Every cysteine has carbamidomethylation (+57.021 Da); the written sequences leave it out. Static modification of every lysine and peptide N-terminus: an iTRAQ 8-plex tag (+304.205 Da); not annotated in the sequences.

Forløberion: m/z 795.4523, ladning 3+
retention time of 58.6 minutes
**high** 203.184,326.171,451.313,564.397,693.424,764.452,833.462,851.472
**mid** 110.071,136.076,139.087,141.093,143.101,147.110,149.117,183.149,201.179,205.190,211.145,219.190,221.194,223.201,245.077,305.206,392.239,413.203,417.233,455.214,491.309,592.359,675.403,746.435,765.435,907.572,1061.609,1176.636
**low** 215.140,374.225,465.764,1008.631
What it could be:
1. SVTTASPLDEATLTELK | near certain, 99%
PTMs: only the fixed ones
Precursor mass error: +1.8 ppm
Matched intensity: 63%
Peptide ends: one end was not made by the enzyme
Marked peaks:
451.313	y1
564.397	y2
907.572	y5
1008.631	y6
392.239	b1
491.309	b2
592.359	b3
764.452	b5
851.472	b6
1061.609	b8
1176.636	b9
675.403	b4-H2O
746.435	b5-H2O
833.462	b6-H2O
183.149	int(PL-CO)
211.145	int(PL)
215.140	int(TL)
245.077	int(DE)
326.171	int(PLD)
413.203	int(SPLD)
455.214	int(PLDE)

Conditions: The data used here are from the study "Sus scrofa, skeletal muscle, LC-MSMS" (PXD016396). The sample was taken from Sus scrofa domesticus. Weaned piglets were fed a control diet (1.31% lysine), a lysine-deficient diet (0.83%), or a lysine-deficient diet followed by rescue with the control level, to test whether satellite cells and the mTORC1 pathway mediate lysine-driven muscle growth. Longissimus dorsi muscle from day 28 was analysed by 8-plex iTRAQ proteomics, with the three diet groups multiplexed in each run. Experimental condition: run type: fraction series; strain: Duroc x Landrace x Large White crossbred; material: longissimus dorsi skeletal muscle; multiplexed diets: control (1.31% lysine), lysine deficiency (0.83% lysine), lysine rescue, pooled reference; fraction: 12. For digestion, trypsin was used. Mass spectrometer: Orbitrap Fusion. Fragmentation method: HCD.